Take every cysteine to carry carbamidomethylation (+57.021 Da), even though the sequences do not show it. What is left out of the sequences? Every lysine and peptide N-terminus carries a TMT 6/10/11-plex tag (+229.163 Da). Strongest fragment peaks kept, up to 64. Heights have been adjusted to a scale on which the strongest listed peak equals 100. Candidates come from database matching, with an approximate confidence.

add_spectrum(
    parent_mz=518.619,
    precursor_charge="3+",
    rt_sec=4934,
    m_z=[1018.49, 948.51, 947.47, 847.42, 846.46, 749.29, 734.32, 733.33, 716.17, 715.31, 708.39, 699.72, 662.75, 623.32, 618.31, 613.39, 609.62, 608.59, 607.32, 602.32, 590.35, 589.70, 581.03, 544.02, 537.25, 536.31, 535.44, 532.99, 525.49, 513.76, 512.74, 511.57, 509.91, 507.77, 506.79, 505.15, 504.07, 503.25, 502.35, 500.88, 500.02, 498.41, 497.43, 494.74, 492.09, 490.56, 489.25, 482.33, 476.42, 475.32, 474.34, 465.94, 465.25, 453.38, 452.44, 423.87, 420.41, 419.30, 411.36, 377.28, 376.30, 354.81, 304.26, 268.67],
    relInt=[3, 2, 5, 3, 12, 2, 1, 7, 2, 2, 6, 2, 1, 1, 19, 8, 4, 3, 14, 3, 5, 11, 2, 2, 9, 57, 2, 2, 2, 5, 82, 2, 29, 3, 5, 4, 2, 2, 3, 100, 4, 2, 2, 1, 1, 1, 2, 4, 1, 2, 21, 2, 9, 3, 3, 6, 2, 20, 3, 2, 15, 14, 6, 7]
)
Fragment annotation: y2++ 268.67, y3++ 304.26, y4++ 354.81, y1 376.30, y1 iso1 377.28, y5++ 411.36, b6++ 423.87, b7-H2O++ 465.25, b7++ 474.34, b8-H2O++ 500.88, b8++ 509.91, precursor-H2O+++ 512.74, y2 536.31, y2 iso1 537.25, b9++ 589.70, b4 602.32, y3 607.32, y9-H2O++ 618.31, y4 708.39, b5 733.33, b5 iso1 734.32, b6 846.46, b6 iso1 847.42, b7 947.47, b7 iso1 948.51, b8 1018.49
First choice: AVSDMLTACK
Conf.: almost certain, 99%
Mods: only the fixed ones
Elemental formula: C60[13C]8H118N14[15N]2O20S2
Calculated mass: 1552.8359 Da
Bonds covered: 6 of 9
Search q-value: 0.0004
Protein's organism: Homo sapiens
Measured neutral mass: 1552.835 Da

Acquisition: Taxon: Homo sapiens. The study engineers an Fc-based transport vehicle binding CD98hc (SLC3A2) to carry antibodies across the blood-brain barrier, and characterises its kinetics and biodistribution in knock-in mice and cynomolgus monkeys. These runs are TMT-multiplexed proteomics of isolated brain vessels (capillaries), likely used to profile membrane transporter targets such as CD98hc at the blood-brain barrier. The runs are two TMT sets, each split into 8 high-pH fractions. Peptides were generated by digestion with trypsin. How were the spectra acquired? On Orbitrap Fusion, using CID. Expect fragment mass errors of up to 0.5 m/z.